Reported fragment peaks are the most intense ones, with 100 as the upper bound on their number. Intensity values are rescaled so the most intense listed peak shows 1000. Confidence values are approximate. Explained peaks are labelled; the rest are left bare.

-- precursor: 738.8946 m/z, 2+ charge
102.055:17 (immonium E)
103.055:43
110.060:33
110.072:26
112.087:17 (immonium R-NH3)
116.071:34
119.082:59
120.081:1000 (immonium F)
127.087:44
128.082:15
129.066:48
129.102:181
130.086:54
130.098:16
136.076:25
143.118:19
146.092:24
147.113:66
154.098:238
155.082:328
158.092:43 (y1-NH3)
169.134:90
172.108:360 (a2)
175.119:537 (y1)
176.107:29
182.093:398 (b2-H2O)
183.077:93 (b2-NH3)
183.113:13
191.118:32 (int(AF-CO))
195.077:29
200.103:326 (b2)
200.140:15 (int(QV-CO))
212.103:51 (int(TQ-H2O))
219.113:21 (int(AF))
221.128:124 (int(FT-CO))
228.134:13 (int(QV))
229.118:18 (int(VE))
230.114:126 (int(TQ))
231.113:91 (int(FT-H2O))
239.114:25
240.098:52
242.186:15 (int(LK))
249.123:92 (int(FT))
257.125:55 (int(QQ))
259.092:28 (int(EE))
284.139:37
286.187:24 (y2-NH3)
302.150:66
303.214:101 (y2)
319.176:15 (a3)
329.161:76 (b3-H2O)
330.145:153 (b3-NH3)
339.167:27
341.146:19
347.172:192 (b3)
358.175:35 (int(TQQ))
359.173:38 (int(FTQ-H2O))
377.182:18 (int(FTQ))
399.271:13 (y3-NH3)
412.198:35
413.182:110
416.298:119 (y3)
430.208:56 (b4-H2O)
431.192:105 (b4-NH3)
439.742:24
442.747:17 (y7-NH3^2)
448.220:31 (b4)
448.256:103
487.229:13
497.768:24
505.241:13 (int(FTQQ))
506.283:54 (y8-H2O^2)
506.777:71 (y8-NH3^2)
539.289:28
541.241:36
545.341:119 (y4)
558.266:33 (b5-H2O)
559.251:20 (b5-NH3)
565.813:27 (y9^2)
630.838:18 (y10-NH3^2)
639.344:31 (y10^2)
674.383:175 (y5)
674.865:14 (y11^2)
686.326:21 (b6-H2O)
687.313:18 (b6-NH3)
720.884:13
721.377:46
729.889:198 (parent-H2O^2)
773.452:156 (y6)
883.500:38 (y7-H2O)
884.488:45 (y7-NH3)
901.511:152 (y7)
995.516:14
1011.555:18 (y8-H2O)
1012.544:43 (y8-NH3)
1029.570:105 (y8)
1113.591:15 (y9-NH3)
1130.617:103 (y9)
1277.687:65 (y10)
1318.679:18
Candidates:
- QAFTQQVEELKR, 99%
Mods: none
Monoisotopic mass: 1475.7732 Da
Mass error: +1.0 ppm
Matched intensity: 74%
Order not fixed by the main ion series: none

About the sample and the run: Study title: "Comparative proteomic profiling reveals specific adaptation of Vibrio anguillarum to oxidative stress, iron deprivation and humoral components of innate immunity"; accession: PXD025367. Sample details: organism: Vibrio anguillarum. The peptides result from digestion with trypsin. For these measurements the instrument was Q Exactive and fragmentation was done by HCD.